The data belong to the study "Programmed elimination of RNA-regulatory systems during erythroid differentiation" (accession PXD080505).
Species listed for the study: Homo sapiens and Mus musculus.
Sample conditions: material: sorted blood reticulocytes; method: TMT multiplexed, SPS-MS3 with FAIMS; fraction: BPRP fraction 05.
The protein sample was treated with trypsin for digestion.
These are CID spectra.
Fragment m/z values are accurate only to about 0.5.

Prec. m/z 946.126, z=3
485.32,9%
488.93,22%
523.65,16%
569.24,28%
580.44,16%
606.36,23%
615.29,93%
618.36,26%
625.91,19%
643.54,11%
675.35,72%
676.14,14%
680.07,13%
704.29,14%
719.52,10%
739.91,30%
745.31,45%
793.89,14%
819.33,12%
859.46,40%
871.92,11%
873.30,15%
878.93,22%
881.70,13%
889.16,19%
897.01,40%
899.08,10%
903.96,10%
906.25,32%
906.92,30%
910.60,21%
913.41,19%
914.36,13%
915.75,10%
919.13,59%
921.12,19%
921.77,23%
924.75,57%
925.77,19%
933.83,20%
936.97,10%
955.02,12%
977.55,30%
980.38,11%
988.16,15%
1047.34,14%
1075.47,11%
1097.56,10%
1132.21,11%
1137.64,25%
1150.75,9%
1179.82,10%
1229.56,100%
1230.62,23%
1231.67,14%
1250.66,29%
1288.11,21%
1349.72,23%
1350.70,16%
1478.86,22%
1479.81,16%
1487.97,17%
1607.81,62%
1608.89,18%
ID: (tmt)-QIFC(cam)QAC(cam)LVEEPGSENPC(cam)LISR
Reliability: 99%
Formula: C117[13C]4H195N32[15N]O39S3
Calculated monoisotopic mass: 2835.3557 Da
Backbone bonds with an ion: 13 of 21
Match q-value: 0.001
Taxon: Mus musculus
Order not shown by the fragments: Q1-F3, C4-Q5, P12-G13, P17-I20, S21-R22
Interpreted peaks: y11 2+ = 615.29, b3 = 618.36, b9 2+ = 675.35, y12 2+ = 680.07, y6 = 745.31, y14 2+ = 793.89, y7 = 859.46, b13 2+ = 881.70, b5 = 906.25, b14 2+ = 924.75, b6 = 977.55, y9 = 1075.47, b7 = 1137.64, y11 = 1229.56, y11 iso1 = 1230.62, b8 = 1250.66, b20 2+ = 1288.11, b9 = 1349.72, b9 iso1 = 1350.70, b10 = 1478.86, b10 iso1 = 1479.81, b11 = 1607.81, b11 iso1 = 1608.89